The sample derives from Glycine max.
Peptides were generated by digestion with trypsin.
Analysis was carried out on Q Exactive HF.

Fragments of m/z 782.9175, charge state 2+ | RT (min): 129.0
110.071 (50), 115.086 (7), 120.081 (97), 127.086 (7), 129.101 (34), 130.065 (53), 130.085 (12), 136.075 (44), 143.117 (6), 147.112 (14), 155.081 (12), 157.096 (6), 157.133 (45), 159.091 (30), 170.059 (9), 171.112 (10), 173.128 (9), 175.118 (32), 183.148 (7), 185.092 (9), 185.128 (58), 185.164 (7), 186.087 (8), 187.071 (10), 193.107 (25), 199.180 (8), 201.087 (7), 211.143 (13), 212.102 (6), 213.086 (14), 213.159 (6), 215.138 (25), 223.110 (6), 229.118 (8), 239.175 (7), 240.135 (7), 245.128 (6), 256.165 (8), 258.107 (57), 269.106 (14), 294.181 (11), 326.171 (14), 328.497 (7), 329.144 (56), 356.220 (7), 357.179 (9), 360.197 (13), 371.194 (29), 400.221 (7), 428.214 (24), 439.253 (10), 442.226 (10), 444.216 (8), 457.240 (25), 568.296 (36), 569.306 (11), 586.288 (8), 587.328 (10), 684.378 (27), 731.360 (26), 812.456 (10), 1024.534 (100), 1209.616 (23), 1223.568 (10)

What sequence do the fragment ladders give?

Precursor m/z 782.9175 at 2+ works out to 1563.820 Da neutral mass.

Start at 19.018 (water plus a proton) and follow the y series from the C-terminus:
y1 147.112: +128.094 = K
y2 294.181: +147.069 = F
y3 457.240: +163.059 = Y
y4 586.288: +129.048 = E
y6 812.456: +226.168 = a mass that would fit L/I + L/I
y8 1024.534: +212.078 = possibly D + P (order not shown)
MH+ minus the last y ion: 540.29 = a gap, left open

From a start of one proton (1.007), the b ions read from the N-terminal end:
b2 185.128: +184.121 = possibly A + L/I (order not shown)
b3 256.165: +71.037 = A
b4 371.194: +115.029 = D
b5 442.226: +71.032 = A

Given the precursor mass, the b ion at 442.226 and the y ion at 1024.534 break bonds that are 99.07 apart: V

From these steps alone: {184.121}ADAV{212.078}{226.168}EYFK.

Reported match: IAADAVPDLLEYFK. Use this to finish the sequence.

184.121 Da is IA, whose residues add up to 184.121.
212.078 Da is PD, whose residues add up to 212.080.
226.168 Da is LL, whose residues add up to 226.168.
Peptide mass: 1563.818 Da (calculated).

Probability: 0.99
Ions assigned: imm F (120.081), y_1-H2O (129.101), y_1-NH3 (130.085), imm Y (136.075), y_1 (147.112), a_2 (157.133), b_2 (185.128), b_3 (256.165), int AAD (258.107), y_2 (294.181), int PDL (326.171), int AADA (329.144), int LLE (356.220), int ADAV (357.179), b_4 (371.194), int PDLL (439.253), b_5 (442.226), y_3 (457.240), int PDLLE (568.296), y_4 (586.288), int PDLLEY (731.360), y_6 (812.456), y_8 (1024.534)